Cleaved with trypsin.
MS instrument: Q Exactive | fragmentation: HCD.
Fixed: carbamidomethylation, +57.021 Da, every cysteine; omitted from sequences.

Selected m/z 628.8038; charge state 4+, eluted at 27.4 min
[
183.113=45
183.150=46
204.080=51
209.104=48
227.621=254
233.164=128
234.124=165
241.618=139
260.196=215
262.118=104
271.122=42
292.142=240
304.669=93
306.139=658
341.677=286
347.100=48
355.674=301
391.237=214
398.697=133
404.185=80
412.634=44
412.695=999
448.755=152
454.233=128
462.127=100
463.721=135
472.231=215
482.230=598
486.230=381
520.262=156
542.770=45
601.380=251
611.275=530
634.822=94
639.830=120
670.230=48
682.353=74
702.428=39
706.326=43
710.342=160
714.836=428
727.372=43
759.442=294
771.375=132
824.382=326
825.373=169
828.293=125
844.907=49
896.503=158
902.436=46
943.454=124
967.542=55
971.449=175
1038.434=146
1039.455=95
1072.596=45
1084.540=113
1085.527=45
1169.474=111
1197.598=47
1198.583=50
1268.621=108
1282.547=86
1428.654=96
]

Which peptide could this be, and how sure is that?
MRGHEVNFICADDAHGTPIMLK
Match confidence: 99%

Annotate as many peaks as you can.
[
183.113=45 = ?
183.150=46 = ?
204.080=51 = ?
209.104=48 = internal AH
227.621=254 = ?
233.164=128 = ?
234.124=165 = internal NF-CO
241.618=139 = b4++
260.196=215 = y2
262.118=104 = internal NF
271.122=42 = b2-NH3
292.142=240 = ?
304.669=93 = ?
306.139=658 = b5++
341.677=286 = ?
347.100=48 = internal CAD
355.674=301 = b6++
391.237=214 = y3
398.697=133 = ?
404.185=80 = b7-NH3++
412.634=44 = ?
412.695=999 = b7++
448.755=152 = y8++
454.233=128 = a4
462.127=100 = internal CADD
463.721=135 = ?
472.231=215 = ?
482.230=598 = b4
486.230=381 = b8++
520.262=156 = ?
542.770=45 = b9++
601.380=251 = y5
611.275=530 = b5
634.822=94 = y12++
639.830=120 = ?
670.230=48 = ?
682.353=74 = ?
702.428=39 = y6
706.326=43 = y13-NH3++
710.342=160 = b6
714.836=428 = y13++
727.372=43 = ?
759.442=294 = y7
771.375=132 = y14++
824.382=326 = b7
825.373=169 = ?
828.293=125 = ?
844.907=49 = y15++
896.503=158 = y8
902.436=46 = ?
943.454=124 = a8
967.542=55 = y9
971.449=175 = b8
1038.434=146 = ?
1039.455=95 = ?
1072.596=45 = ?
1084.540=113 = b9
1085.527=45 = ?
1169.474=111 = ?
1197.598=47 = y11
1198.583=50 = ?
1268.621=108 = y12
1282.547=86 = ?
1428.654=96 = y13
]